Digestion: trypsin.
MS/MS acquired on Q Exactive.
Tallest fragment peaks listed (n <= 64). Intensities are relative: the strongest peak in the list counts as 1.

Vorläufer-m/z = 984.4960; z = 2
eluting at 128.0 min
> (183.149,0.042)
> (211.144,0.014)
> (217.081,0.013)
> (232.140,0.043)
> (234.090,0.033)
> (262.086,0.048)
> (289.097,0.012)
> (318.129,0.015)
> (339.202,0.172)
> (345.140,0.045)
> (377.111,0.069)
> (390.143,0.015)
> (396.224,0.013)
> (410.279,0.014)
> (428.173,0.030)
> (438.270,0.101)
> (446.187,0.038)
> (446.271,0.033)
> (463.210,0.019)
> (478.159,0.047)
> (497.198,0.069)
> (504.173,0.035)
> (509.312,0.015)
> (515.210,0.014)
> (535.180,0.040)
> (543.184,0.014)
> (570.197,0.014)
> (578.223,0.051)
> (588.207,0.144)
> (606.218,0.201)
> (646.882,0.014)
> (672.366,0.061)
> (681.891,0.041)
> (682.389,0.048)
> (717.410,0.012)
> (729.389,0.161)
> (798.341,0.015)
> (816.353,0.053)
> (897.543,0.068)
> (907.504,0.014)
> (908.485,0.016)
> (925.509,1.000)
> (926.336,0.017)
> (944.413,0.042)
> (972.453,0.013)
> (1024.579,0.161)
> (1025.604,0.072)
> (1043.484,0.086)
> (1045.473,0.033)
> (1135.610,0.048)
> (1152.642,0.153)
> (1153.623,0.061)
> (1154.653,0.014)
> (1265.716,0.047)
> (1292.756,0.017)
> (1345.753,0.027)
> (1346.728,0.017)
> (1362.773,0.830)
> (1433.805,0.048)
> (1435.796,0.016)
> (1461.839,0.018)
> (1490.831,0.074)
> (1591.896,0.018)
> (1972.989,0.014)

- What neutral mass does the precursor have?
  It comes to 1966.977 Da, via (m/z − 1.00728) × 2.

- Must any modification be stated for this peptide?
  The answer is yes: carbamidomethylation on C1.

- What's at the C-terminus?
  Arginine (R).

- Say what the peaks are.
  y2 +GR (232.14), y4 +TL (446.27), y6 +PE (672.37), y7 +G (729.39), y9 +PV (925.51), y10 +V (1024.58), y11 +Q (1152.64), y12 +I (1265.72), y13 +P (1362.77), y13^2 (681.89), y14 +A (1433.81), y14^2 (717.41), y15 +G (1490.83), b2 +C(+57.02)T (262.09), b3 +D (377.11), b4 +T (478.16), b5 +G (535.18), b6 +A (606.22), b8 +PI (816.35), b9 +Q (944.41), b10 +V (1043.48), y9-H2O (907.50), y9-NH3 (908.49), y11-NH3 (1135.61), y13-NH3 (1345.75), b6-H2O (588.21), b8-H2O (798.34), a2 (234.09), a6 (578.22), int(PI-CO) (183.15), int(PI) (211.14), int(TD) (217.08), int(TDT) (318.13), int(PIQ) (339.20), int(DTGA) (345.14), int(PIQV) (438.27), y13^2 iso1 (682.39)

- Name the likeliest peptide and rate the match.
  {"C(+57.02)TDTGAPIQVPVGPETLGR": "secure"}